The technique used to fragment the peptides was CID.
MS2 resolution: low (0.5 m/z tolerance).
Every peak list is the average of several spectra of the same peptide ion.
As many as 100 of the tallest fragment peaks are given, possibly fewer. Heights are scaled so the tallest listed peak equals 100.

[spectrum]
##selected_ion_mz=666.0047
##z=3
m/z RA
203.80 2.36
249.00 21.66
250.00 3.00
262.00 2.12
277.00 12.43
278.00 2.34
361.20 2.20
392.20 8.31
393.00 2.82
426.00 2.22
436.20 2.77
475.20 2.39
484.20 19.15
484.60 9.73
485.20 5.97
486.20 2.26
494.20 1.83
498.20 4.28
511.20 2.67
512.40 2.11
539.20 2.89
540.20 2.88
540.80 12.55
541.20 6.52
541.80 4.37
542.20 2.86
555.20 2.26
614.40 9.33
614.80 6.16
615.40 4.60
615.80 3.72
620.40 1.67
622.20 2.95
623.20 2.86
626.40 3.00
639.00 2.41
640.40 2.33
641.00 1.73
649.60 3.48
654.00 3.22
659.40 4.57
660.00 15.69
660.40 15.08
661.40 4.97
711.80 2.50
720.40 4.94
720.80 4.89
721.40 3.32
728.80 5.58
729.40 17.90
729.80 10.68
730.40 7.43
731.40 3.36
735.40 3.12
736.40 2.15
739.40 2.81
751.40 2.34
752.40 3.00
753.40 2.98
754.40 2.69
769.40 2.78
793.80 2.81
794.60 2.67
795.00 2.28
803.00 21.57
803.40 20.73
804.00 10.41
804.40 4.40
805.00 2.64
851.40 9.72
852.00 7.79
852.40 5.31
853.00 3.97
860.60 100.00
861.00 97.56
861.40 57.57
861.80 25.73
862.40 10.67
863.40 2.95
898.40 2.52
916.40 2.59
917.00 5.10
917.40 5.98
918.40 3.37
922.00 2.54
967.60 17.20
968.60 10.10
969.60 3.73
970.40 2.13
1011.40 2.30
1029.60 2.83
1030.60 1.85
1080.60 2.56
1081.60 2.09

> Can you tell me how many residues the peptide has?
16 residues in total.

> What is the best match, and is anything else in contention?
YLDFETFLPMLQHVSR (very strong)

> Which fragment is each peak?
b2 = 277.00 | b3 = 392.20 | y8 2+ = 484.20 | y4 = 498.20 | b4 = 539.20 | y9 2+ = 540.80 | y10 2+ = 614.40 | y5 = 626.40 | prec-H2O 3+ = 660.00 | y12 2+ = 729.40 | y6 = 739.40 | b6 = 769.40 | y13 2+ = 803.00 | y14-H2O 2+ = 851.40 | y14 2+ = 860.60 | b7 = 916.40 | y8 = 967.60 | y8 iso1 = 968.60 | b8 = 1029.60 | b8 iso1 = 1030.60 | y9 = 1080.60 | y9 iso1 = 1081.60

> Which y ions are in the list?
y4, y5, y6, y8, y9, y10, y12, y13 and y14.

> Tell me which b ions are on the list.
b2, b3, b4, b6, b7 and b8.